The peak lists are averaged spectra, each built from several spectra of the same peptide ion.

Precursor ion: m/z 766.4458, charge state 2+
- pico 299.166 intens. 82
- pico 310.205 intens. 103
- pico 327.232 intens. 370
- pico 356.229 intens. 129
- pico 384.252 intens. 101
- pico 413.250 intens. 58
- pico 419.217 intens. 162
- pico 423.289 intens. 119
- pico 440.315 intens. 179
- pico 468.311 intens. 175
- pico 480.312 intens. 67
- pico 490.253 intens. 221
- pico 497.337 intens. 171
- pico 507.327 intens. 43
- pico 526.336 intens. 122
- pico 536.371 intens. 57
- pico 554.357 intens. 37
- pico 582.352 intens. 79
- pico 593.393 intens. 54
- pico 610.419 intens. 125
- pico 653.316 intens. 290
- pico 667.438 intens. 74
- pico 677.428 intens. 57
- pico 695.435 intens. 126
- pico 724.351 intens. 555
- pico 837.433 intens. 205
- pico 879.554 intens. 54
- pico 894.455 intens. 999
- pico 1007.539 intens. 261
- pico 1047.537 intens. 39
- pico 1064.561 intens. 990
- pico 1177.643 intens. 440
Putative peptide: IGAILGLGIAYAGSQK
Confidence: 99%
Alternative assignments: nothing close
Mods: none | Theoretical neutral mass: 1530.8770 Da
Fragment assignments:
m/z 419.217: y4
m/z 490.253: y5
m/z 653.316: y6
m/z 724.351: y7
m/z 837.433: y8
m/z 894.455: y9
m/z 1007.539: y10
m/z 1064.561: y11
m/z 1177.643: y12
m/z 468.311: b5
m/z 695.435: b8
m/z 879.554: b10
m/z 1047.537: y11-NH3
m/z 677.428: b8-H2O
m/z 440.315: a5
m/z 667.438: a8

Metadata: Species: Zea mays. Fragmentation mode: CID.